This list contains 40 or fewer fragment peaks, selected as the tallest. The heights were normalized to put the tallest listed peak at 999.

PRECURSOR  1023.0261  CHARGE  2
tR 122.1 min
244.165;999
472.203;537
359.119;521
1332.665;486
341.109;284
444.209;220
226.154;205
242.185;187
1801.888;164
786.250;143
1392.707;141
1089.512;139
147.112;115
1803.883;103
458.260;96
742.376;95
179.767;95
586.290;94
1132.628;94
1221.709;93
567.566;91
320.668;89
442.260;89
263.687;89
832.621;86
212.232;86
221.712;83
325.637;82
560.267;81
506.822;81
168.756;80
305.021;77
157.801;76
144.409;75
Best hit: (fo)-NTDILKPDYLATVDVDPK - about even
Marked peaks:
244.165;999 (y2)
472.203;537 (b4)
359.119;521 (b3)
1332.665;486 (y12)
341.109;284 (b3-H2O)
444.209;220 (a4)
226.154;205 (y2-H2O)
242.185;187 (internal LK)
1801.888;164 (b16)
786.250;143 (unknown)
1392.707;141 (unknown)
1089.512;139 (unknown)
147.112;115 (y1)
1803.883;103 (unknown)
458.260;96 (y4)
742.376;95 (unknown)
179.767;95 (unknown)
586.290;94 (unknown)
1132.628;94 (unknown)
1221.709;93 (unknown)
567.566;91 (unknown)
320.668;89 (unknown)
442.260;89 (unknown)
263.687;89 (unknown)
832.621;86 (unknown)
212.232;86 (unknown)
221.712;83 (unknown)
325.637;82 (unknown)
560.267;81 (internal PDYLA)
506.822;81 (unknown)
168.756;80 (unknown)
305.021;77 (unknown)
157.801;76 (unknown)
144.409;75 (unknown)

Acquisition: The specimen is from Sparus aurata. The sample: material: liver; trial: net handling; time: 45 days. For digestion, trypsin was used. Mass spectrometer used: Q Exactive.